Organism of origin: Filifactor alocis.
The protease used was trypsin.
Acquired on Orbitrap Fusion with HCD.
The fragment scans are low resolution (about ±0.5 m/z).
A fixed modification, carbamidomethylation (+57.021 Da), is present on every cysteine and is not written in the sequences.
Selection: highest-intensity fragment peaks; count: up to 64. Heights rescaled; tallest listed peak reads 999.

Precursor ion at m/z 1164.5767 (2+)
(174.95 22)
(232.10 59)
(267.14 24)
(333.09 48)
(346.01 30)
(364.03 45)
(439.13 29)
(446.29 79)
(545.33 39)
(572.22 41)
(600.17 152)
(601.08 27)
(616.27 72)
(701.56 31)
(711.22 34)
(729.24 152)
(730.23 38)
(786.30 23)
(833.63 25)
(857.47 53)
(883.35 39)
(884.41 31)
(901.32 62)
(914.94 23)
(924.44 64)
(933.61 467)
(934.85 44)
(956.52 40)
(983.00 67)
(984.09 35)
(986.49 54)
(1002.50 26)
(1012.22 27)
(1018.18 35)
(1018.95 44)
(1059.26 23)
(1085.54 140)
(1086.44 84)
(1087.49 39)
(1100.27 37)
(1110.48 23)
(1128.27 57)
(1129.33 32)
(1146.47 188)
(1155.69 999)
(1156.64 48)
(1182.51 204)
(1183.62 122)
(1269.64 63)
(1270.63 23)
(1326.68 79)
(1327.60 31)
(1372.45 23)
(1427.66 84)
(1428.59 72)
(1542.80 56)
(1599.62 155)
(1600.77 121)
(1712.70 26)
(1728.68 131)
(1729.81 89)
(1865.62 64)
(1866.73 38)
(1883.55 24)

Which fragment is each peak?
y1	174.95
y2	232.10
y3	333.09
b3-H2O	346.01
b3	364.03
y4	446.29
y5	545.33
a5	572.22
b5	600.17
b5 iso1	601.08
y6	616.27
b6-H2O	711.22
b6	729.24
b6 iso1	730.23
b7	786.30
y8	857.47
b8-H2O	883.35
b8	901.32
y18 2+	933.61
y9	956.52
y19 2+	983.00
b10	1059.26
y10	1085.54
y10 iso1	1086.44
b11-H2O	1128.27
b11-H2O iso1	1129.33
b11	1146.47
parent-H2O 2+	1155.69
y11	1182.51
y11 iso1	1183.62
y12	1269.64
y12 iso1	1270.63
y13	1326.68
y13 iso1	1327.60
b13	1372.45
y14	1427.66
y14 iso1	1428.59
y15	1542.80
b15	1599.62
b15 iso1	1600.77
b16	1712.70
y17	1728.68
y17 iso1	1729.81

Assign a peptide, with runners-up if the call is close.
EYAVHEGDTGSPEVQIAVLTGR [very strong]

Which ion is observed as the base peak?
The peak at m/z 1155.69 belongs to parent-H2O 2+, i.e. the whole peptide after loss of water.

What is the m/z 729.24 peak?
m/z 729.24 is labelled b6, which refers to the first 6 residues (EYAVHE), charge 1+.